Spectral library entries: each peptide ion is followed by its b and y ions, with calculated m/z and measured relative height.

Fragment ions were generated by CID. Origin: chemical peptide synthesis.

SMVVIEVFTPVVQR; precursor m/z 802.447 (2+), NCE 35
303.178 50 y2
318.148 50 b3
402.246 70 y3
417.217 70 b4
501.314 20 y4
530.301 80 b5
598.367 1000 y5
643.877 20 y11^2
659.343 150 b6
693.411 20 y12^2
699.415 810 y6
758.412 320 b7
846.483 640 y7
905.480 320 b8
945.552 220 y8
1006.528 450 b9
1074.594 300 y9
1187.678 110 y10
1202.649 40 b11
1286.747 30 y11
1301.717 50 b12
1429.776 20 b13

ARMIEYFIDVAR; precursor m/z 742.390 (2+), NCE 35
228.146 20 b2
246.156 10 y2
345.224 480 y3
359.186 20 b3
442.237 20 y7^2
456.226 20 b7^2
460.251 50 y4
472.270 30 b4
563.301 20 y9^2
570.281 10 b9^2
573.336 80 y5
601.313 220 b5
706.871 30 y11^2
720.404 160 y6
764.376 60 b6
883.467 390 y7
911.444 100 b7
1012.510 200 y8
1024.528 80 b8
1125.594 120 y9
1139.555 1000 b9
1238.624 80 b10
1256.634 220 y10
1309.661 120 b11

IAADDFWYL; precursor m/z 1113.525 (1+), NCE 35
371.193 20 b4
481.245 10 y3
486.219 40 b5
628.313 40 y4
633.288 220 b6
819.367 710 b7
858.367 10 y6
929.404 60 y7
982.430 1000 b8
1000.441 20 y8

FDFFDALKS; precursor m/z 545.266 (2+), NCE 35
234.145 180 y2
263.103 380 b2
267.150 10 y5^2
347.229 30 y3
410.171 250 b3
414.219 100 y7^2
418.266 100 y4
471.732 70 y8^2
492.745 370 b8^2
533.293 190 y5
557.239 50 b4
672.266 120 b5
680.361 390 y6
743.304 100 b6
827.430 990 y7
856.388 1000 b7
942.457 80 y8
984.483 170 b8

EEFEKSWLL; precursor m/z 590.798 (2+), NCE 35
245.186 436 y2
259.092 164 b2
375.669 18 b6^2
388.221 182 y6^2
406.161 55 b3
431.265 146 y3
461.755 309 y7^2
468.709 91 b7^2
518.297 218 y4
525.251 1000 b8^2
526.277 309 y8^2
535.203 164 b4
646.392 582 y5
663.298 73 b5
750.330 55 b6
775.435 236 y6
922.503 509 y7
936.410 255 b7
1049.494 345 b8

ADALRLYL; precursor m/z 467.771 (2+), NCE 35
132.102 10 y1
187.071 180 b2
258.108 110 b3
295.165 310 y2
371.193 90 b4
374.739 170 y6^2
402.224 960 b7^2
408.249 120 y3
432.253 40 y7^2
527.294 180 b5
564.350 330 y4
640.378 350 b6
677.434 220 y5
748.472 450 y6
803.441 1000 b7
863.499 20 y7

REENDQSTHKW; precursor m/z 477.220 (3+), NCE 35
205.097 150 y1
235.629 40 y3^2
265.122 10 b4^2
286.151 180 b2
322.635 280 b5^2
329.669 90 y5^2
333.192 220 y2
386.665 30 b6^2
393.698 220 y6^2
415.194 170 b3
430.181 80 b7^2
451.212 100 y7^2
470.251 110 y3
508.233 70 y8^2
529.237 210 b4
549.234 130 b9^2
571.299 170 y4
572.755 70 y9^2
613.281 1000 b10^2
644.263 820 b5
658.331 420 y5
772.322 100 b6
786.389 30 y6
859.354 30 b7
960.402 40 b8
1097.461 10 b9

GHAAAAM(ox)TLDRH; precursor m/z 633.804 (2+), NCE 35
195.088 395 b2
266.125 477 b3
312.178 570 y2
313.639 70 b7^2
337.162 302 b4
408.199 570 b5
427.205 326 y3
430.208 12 y7^2
465.727 47 y8^2
478.219 35 b10^2
479.236 465 b6
501.245 47 y9^2
536.764 1000 y10^2
540.289 221 y4
556.269 837 b11^2
605.293 140 y11^2
626.271 105 b7
641.337 186 y5
727.319 105 b8
788.372 419 y6
840.403 221 b9
859.409 965 y7
930.446 686 y8
955.430 604 b10
1001.483 768 y9
1072.520 849 y10
1111.531 756 b11

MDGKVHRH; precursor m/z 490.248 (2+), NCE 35
156.077 70 y1
247.075 10 b2
274.656 20 y4^2
304.096 20 b3
312.178 90 y2
338.704 20 y5^2
367.214 1000 y6^2
412.713 160 b7^2
424.728 80 y7^2
432.191 50 b4
449.237 280 y3
531.260 100 b5
548.305 230 y4
668.318 60 b6
676.400 10 y5
733.422 30 y6
824.420 190 b7
848.449 20 y7

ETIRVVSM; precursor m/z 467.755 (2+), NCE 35
150.058 195 y1
231.098 11 b2
237.090 1000 y2
336.159 69 y3
349.713 11 b6^2
393.229 103 b7^2
403.234 23 y7^2
435.227 80 y4
500.283 11 b4
591.328 57 y5
599.351 34 b5
698.420 391 b6
704.412 46 y6
785.452 126 b7

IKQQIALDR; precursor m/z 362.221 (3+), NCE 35
175.119 120 y1
185.626 40 b3^2
202.119 50 y3^2
237.637 100 y4^2
242.186 40 b2
249.655 40 b4^2
290.146 160 y2
294.179 60 y5^2
306.197 360 b5^2
341.716 210 b6^2
370.245 20 b3
398.258 280 b7^2
403.230 760 y3
422.238 80 y7^2
455.771 140 b8^2
474.267 1000 y4
486.285 590 y8^2
498.303 250 b4
587.351 40 y5
611.388 60 b5
682.425 30 b6

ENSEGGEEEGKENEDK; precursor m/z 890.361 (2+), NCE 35
262.140 62 y2
505.225 229 y4
539.238 125 y9^2
632.270 62 y11^2
634.268 292 y5
660.781 562 y12^2
725.302 167 y13^2
759.795 62 b14^2
762.363 167 y6
768.818 458 y14^2
819.384 792 y7
825.840 917 y15^2
832.296 104 b8
948.427 312 y8
961.338 146 b9
1077.469 312 y9
1146.455 21 b11
1206.512 125 y10
1263.534 62 y11
1320.555 1000 y12
1389.540 42 b13
1518.583 521 b14
1536.630 62 y14
1633.610 167 b15